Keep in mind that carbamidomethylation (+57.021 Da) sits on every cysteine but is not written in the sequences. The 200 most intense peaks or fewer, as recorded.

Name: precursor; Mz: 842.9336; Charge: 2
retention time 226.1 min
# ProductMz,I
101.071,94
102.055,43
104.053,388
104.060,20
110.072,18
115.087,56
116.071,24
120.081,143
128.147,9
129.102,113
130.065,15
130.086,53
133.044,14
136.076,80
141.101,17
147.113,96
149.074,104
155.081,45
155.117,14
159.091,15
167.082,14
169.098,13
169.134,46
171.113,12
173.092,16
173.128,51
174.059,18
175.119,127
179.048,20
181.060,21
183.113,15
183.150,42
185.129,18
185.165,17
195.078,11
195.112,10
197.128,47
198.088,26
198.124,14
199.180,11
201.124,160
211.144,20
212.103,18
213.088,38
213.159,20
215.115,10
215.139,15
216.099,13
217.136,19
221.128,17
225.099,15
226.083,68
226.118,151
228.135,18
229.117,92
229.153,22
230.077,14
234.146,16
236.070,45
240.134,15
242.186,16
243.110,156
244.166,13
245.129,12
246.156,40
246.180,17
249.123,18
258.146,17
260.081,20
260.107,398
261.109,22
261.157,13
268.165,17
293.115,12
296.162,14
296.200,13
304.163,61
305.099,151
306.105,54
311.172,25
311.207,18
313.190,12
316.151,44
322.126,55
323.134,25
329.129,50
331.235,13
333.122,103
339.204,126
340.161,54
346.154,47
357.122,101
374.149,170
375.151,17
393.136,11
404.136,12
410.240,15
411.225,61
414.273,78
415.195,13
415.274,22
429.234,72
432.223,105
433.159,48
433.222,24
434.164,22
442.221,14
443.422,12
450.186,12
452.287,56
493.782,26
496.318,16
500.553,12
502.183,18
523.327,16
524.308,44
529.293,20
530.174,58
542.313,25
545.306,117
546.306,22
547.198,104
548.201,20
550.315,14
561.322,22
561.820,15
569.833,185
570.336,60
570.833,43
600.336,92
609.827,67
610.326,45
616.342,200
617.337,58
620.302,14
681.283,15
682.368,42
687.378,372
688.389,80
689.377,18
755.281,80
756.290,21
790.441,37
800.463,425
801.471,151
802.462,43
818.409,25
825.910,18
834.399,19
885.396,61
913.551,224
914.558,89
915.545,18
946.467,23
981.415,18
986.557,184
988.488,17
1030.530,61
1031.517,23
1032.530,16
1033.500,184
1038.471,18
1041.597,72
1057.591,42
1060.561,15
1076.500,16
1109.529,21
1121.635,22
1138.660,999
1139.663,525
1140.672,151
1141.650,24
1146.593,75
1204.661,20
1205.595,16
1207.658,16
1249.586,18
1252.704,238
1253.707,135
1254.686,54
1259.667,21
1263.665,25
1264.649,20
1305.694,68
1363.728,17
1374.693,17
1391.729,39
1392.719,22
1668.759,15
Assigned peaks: {"175.119": "y_1 +R", "304.163": "y_2 +E", "432.223": "y_3 +Q", "545.306": "y_4 +L", "616.342": "y_5 +A", "687.378": "y_6 +A", "800.463": "y_7 +L", "913.551": "y_8 +I", "1041.597": "y_9 +Q", "1138.660": "y_10 +P", "569.833": "y_10^2", "1252.704": "y_11 +N", "174.059": "b_1 +[+42.0106]-M", "305.099": "b_2 +M", "433.159": "b_3 +Q", "547.198": "b_4 +N", "885.396": "b_7 +PQI", "415.195": "y_3-NH3", "1121.635": "y_10-NH3", "561.322": "y_10-NH3^2", "1363.728": "y_12-NH3", "682.368": "y_12-NH3^2", "530.174": "b_4-NH3", "755.281": "b_6-NH3", "185.129": "internal LA", "198.124": "internal PQ-CO", "212.103": "internal NP", "215.115": "internal QN-CO", "226.118": "internal PQ", "243.110": "internal QN", "260.107": "internal MQ", "313.190": "internal ALQ", "339.204": "internal PQI", "340.161": "internal QNP", "374.149": "internal MQN", "452.287": "internal PQIL", "523.327": "internal PQILA", "101.071": "immonium Q", "102.055": "immonium E", "104.053": "immonium M", "261.109": "internal MQ+i", "306.105": "b_2+i", "375.151": "internal MQN+i", "433.222": "y_3+i", "434.164": "b_3+i", "546.306": "y_4+i", "548.201": "b_4+i", "561.820": "y_10-NH3^2+i", "570.336": "y_10^2+i", "570.833": "y_10^2+2i", "756.290": "b_6-NH3+i", "801.471": "y_7+i", "914.558": "y_8+i", "1139.663": "y_10+i", "1140.672": "y_10+2i", "1253.707": "y_11+i"}
Potential peptides: {"[+42.0106]-MMQNPQILAALQER": 0.99}
Molecular formula: C71H121N21O22S2
Monoisotopic mass: 1683.8436 Da
Mass error: +5.3 ppm
Source protein: Nucleosome assembly protein 1-like 1 (NAP1L1, P55209)
Protein positions: 42-55
Precursor neutral mass: 1683.853 Da
Residues whose order the peaks leave open: none

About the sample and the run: Organism of origin: Homo sapiens. Conditions of this sample: material: cell line; strain: IOSE7576. The fragments were produced by HCD.